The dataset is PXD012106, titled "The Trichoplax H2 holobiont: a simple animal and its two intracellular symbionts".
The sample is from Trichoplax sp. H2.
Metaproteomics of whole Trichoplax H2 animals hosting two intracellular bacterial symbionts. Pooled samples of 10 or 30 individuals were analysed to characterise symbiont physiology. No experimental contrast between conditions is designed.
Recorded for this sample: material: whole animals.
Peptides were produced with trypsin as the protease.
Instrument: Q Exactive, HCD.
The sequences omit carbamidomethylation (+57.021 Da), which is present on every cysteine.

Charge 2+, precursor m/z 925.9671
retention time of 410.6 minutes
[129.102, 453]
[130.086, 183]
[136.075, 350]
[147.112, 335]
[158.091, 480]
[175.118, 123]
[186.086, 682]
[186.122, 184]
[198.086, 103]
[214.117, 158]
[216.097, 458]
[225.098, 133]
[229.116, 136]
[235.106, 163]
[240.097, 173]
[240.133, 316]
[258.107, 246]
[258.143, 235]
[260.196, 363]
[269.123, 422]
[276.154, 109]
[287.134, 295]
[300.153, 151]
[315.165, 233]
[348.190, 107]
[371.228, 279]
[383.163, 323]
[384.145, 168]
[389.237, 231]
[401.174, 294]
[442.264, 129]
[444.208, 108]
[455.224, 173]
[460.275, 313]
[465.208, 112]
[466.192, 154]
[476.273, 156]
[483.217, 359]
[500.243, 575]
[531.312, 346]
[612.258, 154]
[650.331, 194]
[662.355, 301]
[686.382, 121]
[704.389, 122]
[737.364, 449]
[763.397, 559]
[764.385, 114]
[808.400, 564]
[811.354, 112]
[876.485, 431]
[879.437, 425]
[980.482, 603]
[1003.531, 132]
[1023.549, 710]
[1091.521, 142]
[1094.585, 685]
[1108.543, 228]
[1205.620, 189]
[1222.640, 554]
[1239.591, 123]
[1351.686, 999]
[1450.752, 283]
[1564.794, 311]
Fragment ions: 129.102 -> y1-18 | 130.086 -> y1-17 | 147.112 -> y1 | 158.091 -> a2 | 186.086 -> b2 | 186.122 -> NV-28 internal | 198.086 -> TN-18 internal | 214.117 -> NV internal | 216.097 -> TN internal | 229.116 -> VE internal | 240.097 -> EQ-18 internal | 258.107 -> EQ internal | 260.196 -> y2 | 269.123 -> b3-18 | 287.134 -> b3 | 315.165 -> TNV internal | 371.228 -> y3-18 | 383.163 -> b4-18 | 384.145 -> b4-17 | 389.237 -> y3 | 401.174 -> b4 | 442.264 -> y4-18 | 444.208 -> TNVE internal | 460.275 -> y4 | 483.217 -> b5-17 | 500.243 -> b5 | 531.312 -> y5 | 612.258 -> b6-17 | 662.355 -> y6 | 763.397 -> y7 | 811.354 -> b8-17 | 876.485 -> y8 | 1023.549 -> y9 | 1094.585 -> y10 | 1205.620 -> y11-17 | 1222.640 -> y11 | 1351.686 -> y12 | 1450.752 -> y13 | 1564.794 -> y14
Best match: NATNVEQAFLTMAAEIK (0.99)
Mods: none; Molecular formula: C80H131N21O27S; Error: -2.6 ppm; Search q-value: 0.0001; Order taken from the database: N1-A2
Likely co-fragmented peptide: EKLAYVALDFEQEMQTAASSSSLEK (3+, m/z 925.78): 258.143 -> b2 | 276.154 -> y2 | 650.331 -> y6 | 737.364 -> y7 | 808.400 -> y8 | 879.437 -> y9 | 980.482 -> y10 | 1108.543 -> y11